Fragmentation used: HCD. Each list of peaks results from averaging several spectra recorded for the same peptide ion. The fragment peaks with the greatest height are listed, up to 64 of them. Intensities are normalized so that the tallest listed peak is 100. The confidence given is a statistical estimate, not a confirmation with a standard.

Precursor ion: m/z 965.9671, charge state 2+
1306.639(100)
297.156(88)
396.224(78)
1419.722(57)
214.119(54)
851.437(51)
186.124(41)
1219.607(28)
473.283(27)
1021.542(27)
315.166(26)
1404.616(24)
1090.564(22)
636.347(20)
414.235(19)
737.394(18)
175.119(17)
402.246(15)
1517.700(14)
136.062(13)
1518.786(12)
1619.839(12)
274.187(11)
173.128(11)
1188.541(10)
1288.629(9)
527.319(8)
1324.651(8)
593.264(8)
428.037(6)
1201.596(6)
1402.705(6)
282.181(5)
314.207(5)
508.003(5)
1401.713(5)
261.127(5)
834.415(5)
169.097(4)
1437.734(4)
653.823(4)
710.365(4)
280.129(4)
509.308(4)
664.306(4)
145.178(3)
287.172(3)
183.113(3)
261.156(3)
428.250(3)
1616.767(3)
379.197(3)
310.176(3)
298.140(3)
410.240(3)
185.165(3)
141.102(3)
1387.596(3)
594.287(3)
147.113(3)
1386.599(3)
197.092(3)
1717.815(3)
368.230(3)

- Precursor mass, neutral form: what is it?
  1929.920 Da, the result of (m/z minus 1.00728) times 2.

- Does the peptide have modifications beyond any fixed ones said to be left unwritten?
  Modified: yes (phosphorylation on S8).

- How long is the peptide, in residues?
  17 residues long.

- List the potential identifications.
  NVTVISES[Phospho]GINTYAQVR (99%)

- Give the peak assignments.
  175.12 y1+; 186.12 a2+; 197.09 b2-NH3+; 214.12 b2+; 274.19 y2+; 287.17 a3+; 297.16 b3-H2O+; 298.14 b3-NH3+; 314.21 internal TVI; 315.17 b3+; 396.22 b4-H2O+; 402.25 y3+; 414.24 b4+; 473.28 y4+; 509.31 b5-H2O+; 527.32 b5+; 636.35 y5+; 653.82 y12-H3PO4++; 710.37 y13-H3PO4++; 737.39 y6+; 834.42 y7-NH3+; 851.44 y7+; 1021.54 y9+; 1090.56 y10-H3PO4+; 1188.54 y10+; 1219.61 y11-H3PO4+; 1306.64 y12-H3PO4+; 1386.60 y12-H2O+; 1387.60 y12-NH3+; 1404.62 y12+; 1419.72 y13-H3PO4+; 1517.70 y13+; 1518.79 y14-H3PO4+; 1616.77 y14+; 1619.84 y15-H3PO4+; 1717.82 y15+

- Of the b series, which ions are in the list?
  b2, b3, b4 and b5.

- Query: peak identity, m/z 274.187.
  At m/z 274.187: y2+, corresponding to the last 2 residues (VR), charge 1+.